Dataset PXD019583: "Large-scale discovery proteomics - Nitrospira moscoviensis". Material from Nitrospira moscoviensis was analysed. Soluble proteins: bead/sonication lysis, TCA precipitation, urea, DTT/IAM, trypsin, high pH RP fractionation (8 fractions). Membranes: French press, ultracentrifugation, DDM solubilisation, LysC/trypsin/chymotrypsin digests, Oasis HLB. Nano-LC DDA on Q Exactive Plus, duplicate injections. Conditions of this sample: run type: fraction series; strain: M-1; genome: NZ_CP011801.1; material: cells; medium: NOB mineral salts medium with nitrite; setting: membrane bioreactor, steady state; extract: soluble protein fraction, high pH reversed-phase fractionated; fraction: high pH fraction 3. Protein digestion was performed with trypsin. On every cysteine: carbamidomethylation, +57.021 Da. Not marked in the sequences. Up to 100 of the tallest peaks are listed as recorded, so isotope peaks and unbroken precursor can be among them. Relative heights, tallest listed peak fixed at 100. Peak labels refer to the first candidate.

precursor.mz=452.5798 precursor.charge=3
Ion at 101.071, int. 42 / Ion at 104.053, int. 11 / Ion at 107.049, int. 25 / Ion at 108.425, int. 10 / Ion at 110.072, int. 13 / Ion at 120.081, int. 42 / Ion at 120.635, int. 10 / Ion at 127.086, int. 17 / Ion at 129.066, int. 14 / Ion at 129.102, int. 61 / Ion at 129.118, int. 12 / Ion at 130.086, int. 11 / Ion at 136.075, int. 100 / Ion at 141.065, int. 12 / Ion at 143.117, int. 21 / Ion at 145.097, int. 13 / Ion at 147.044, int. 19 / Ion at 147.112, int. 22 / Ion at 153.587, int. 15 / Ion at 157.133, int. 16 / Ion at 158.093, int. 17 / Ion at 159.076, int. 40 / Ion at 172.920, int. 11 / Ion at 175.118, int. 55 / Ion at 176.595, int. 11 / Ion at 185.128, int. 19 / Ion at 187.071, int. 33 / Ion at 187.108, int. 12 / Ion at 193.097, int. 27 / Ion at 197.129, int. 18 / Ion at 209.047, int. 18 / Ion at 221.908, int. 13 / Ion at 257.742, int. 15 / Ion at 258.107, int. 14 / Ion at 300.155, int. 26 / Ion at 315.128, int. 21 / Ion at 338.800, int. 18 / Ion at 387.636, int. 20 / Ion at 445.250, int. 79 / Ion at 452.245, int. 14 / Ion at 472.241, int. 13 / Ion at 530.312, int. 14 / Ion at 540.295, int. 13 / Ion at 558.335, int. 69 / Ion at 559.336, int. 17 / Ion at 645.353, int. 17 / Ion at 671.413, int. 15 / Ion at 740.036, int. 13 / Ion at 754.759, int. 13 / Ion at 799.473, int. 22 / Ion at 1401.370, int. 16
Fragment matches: 175.118 -> y1 +R, 445.250 -> y4 +AQA, 558.335 -> y5 +I, 671.413 -> y6 +I, 799.473 -> y7 +Q, 187.071 -> b2 +DA, 300.155 -> b3 +I, 158.093 -> y1-NH3, 159.076 -> a2, 258.107 -> AGE internal, 315.128 -> GEQ internal, 101.071 -> immonium Q, 559.336 -> y5 isotope
Putative peptide: DAIAGEQIIAQAR
Confidence: 0.99
Other candidates: none close
PTMs: none | Formula: C57H98N18O20 | Theoretical neutral mass: 1354.7205 Da | Precursor error: -2.1 ppm | Bond coverage: 7 of 12 | Protein's organism: Nitrospira moscoviensis | Measured neutral mass: 1354.718 Da